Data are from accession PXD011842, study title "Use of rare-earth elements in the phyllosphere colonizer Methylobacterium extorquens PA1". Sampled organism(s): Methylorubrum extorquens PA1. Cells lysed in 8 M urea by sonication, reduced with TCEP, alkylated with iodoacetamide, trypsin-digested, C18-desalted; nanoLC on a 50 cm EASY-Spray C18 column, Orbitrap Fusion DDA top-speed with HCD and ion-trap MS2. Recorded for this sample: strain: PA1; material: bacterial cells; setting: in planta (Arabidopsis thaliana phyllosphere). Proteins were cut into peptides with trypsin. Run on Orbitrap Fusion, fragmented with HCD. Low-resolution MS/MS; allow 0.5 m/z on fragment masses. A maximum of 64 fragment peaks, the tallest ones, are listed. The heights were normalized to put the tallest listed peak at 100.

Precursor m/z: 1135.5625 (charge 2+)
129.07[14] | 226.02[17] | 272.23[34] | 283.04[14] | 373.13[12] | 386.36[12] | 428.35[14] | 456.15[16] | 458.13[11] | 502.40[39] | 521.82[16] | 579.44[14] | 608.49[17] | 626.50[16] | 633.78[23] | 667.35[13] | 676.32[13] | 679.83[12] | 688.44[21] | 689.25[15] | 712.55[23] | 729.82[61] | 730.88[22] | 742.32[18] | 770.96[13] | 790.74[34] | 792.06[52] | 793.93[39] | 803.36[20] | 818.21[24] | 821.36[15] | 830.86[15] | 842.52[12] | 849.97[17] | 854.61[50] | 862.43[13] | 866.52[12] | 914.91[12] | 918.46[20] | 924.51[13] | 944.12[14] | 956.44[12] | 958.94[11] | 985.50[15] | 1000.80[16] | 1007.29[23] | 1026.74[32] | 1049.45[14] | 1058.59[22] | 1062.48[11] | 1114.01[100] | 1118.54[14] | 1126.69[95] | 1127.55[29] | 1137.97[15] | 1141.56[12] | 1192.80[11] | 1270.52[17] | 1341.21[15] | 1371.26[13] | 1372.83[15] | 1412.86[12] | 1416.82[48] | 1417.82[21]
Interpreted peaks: 272.23 [y_2+ +PR] | 502.40 [y_4+ +ET] | 1416.82 [y_14+] | 944.12 [y_18++] | 626.50 [b_6+] | 854.61 [b_8+ +LD] | 608.49 [b_6-H2O+] | 1126.69 [parent-H2O++] | 1417.82 [y_14+ isotope]
What it could be: {"KPGTLELDPTSGEGVATDETPR": "high, 90%"}
PTMs: none
Chemical formula: C95H156N26O38
Calculated monoisotopic mass: 2269.1074 Da
Bonds covered: 5 of 21
Precursor neutral mass: 2269.110 Da
Order not fixed by the main ion series: K1-T4, L5-E6, L7-D8, P9-D18, E19-T20, P21-R22